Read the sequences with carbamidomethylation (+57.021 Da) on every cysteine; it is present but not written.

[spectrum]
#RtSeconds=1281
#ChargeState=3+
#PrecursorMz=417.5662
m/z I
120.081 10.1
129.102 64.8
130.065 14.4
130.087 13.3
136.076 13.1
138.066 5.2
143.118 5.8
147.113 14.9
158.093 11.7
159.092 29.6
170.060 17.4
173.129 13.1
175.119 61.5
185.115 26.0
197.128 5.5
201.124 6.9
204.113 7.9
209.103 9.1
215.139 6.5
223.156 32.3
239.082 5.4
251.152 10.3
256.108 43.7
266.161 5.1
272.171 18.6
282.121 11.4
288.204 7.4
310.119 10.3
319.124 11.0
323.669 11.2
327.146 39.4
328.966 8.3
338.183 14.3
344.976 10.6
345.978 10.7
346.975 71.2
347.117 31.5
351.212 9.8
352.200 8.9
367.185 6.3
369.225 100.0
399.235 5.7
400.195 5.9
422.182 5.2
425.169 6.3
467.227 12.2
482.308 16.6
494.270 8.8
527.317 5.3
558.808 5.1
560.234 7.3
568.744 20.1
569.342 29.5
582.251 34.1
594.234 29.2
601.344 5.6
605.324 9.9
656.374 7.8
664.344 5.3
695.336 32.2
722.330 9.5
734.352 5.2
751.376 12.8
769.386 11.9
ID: HKIDTSSLPPR (0.99)
Mods: none | Molecular formula: C54H91N17O17 | Calculated mass: 1249.6779 Da | Precursor mass error: -0.9 ppm | Intensity explained: 30% | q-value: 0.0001 | Taxon: Dicentrarchus labrax | Neutral mass: 1249.677 Da
Labelled peaks: y3 (369.225), y1 (175.119), y5 (569.342), y3++ (185.115), y2 (272.171), y4 (482.308), b7-H2O (751.376), b7 (769.386), y1-NH3 (158.093), y3-H2O (351.212), y3-NH3 (352.200), b4 (494.270), y6 (656.374), b6-H2O (664.344), b2 (266.161)

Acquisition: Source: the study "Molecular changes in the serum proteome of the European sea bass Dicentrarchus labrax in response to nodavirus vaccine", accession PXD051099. Sampled organism(s): Dicentrarchus labrax. The sample: material: blood serum. Proteins were cut into peptides with trypsin. MS used: Orbitrap Exploris 480.